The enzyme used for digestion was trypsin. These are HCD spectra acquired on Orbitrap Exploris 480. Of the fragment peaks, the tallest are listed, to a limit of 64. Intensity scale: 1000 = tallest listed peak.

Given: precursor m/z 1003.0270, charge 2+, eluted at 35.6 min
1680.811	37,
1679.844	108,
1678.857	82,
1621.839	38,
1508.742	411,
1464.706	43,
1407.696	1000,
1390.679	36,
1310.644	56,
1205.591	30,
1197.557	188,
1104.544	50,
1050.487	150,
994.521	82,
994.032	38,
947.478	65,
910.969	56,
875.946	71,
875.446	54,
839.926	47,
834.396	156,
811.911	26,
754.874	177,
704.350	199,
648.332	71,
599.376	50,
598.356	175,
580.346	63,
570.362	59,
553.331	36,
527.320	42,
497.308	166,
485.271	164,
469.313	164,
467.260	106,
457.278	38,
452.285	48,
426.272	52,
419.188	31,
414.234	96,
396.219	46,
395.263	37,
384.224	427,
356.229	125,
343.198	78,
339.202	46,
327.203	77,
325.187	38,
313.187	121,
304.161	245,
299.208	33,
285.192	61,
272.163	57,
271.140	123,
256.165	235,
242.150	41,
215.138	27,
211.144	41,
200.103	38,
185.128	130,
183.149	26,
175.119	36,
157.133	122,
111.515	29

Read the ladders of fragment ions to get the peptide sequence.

In neutral form, the 2+ precursor at m/z 1003.0270 has a mass of 2004.039 Da.

The y ladder begins at 19.018 (water plus a proton) and is read from the C-terminus:
y1 175.119: +156.101 = R
y2 304.161: +129.042 = E
y3 419.188: +115.027 = D
y5 648.332: +229.144 = possibly K + T
y ion 834.396: +186.064 = possibly W, or A + D, or E + G
y ion 947.478: +113.082 = L/I
y ion 1050.487: +103.009 = C
y ion 1197.557: +147.070 = F
y ion 1310.644: +113.087 = L/I
y ion 1407.696: +97.052 = P
y ion 1508.742: +101.046 = T
y ion 1621.839: +113.097 = L/I
y ion 1678.857: +57.018 = G
The whole peptide (MH+) lies 326.19 above the last y ion, matching a gap, not read here

b series, read from the N-terminus, beginning at a proton (1.007):
b2 185.128: +184.121 = possibly A + L/I
b3 256.165: +71.037 = A
b4 327.203: +71.038 = A
b5 384.224: +57.021 = G
b6 497.308: +113.084 = L/I
b7 598.356: +101.048 = T

What the steps support is [184.121 Da]AAGLTPLFCL[186.064 Da][229.144 Da]DER; they leave the rest open. Read L as L or I.

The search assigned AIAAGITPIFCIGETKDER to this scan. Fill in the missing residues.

AI weighs 184.121, for the gap of 184.121.
GE weighs 186.064, for the gap of 186.064.
TK weighs 229.143, for the gap of 229.144.
Peptide mass: 2004.035 Da (calculated).

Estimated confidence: confident, 99%
Assigned peaks: 157.13 a2, 175.12 y1, 183.15 PI-28 internal, 185.13 b2, 200.10 AAG internal, 211.14 PI internal, 215.14 IT internal, 242.15 AGI internal, 256.17 b3, 272.16 GIT internal, 299.21 a4, 304.16 y2, 313.19 IAAG internal, 327.20 b4, 343.20 AGIT internal, 356.23 a5, 384.22 b5, 419.19 y3, 469.31 a6, 497.31 b6, 570.36 a7, 580.35 b7-18, 598.36 b7, 648.33 y5, 704.35 y12(2+), 754.87 y13(2+), 834.40 y7, 839.93 y15(2+), 875.45 y16(2+), 875.95 y16(2+) M+1, 910.97 y17(2+), 947.48 y8, 1050.49 y9, 1197.56 y10, 1310.64 y11, 1390.68 y12-17, 1407.70 y12, 1508.74 y13, 1621.84 y14, 1678.86 y15